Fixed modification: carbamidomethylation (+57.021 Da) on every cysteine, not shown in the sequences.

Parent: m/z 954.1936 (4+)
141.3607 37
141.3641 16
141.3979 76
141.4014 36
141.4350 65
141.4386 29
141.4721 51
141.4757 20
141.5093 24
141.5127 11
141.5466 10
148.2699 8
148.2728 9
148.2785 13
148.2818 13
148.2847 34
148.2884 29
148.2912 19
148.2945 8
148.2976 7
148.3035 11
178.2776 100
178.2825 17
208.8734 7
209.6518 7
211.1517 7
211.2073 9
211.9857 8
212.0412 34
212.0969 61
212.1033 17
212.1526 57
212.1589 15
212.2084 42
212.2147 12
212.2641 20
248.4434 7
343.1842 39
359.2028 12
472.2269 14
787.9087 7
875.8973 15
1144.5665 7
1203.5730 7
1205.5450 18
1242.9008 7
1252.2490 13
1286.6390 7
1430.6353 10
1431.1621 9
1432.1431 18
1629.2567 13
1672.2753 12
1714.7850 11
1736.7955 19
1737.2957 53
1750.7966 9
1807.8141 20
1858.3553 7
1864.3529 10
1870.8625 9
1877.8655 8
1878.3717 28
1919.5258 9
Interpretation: AINNGNPVPYSDHGLDRNNNPQSELAAAHGDSESPR (confidence 0.60); another sequence or form (confidence 0.40)
Measured neutral mass: 3812.745 Da
Ions assigned: 343.1842: z(3); 359.2028: y(3); 472.2269: z(4); 1144.5665: c(11); 1242.9008: z(35)³⁺; 1672.2753: c(32)²⁺; 1736.7955: c(33)²⁺; 1737.2957: c(33)²⁺ isotope; 1750.7966: z(17)+H

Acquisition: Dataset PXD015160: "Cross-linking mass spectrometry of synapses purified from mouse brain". The sample comes from Mus musculus. Synaptosomes cross-linked with 1 mM DSSO, urea denaturation, DTT/iodoacetamide, Lys-C and trypsin digestion, C18 desalting, SCX fractionation; C18 reversed-phase LC, Orbitrap Fusion CID-MS2-MS3-ETD-MS2. Experimental condition: material: hippocampal synaptosomes; treatment: DSSO cross-linking. Digestion enzyme: trypsin. MS instrument: LTQ Orbitrap | fragmentation: ETD.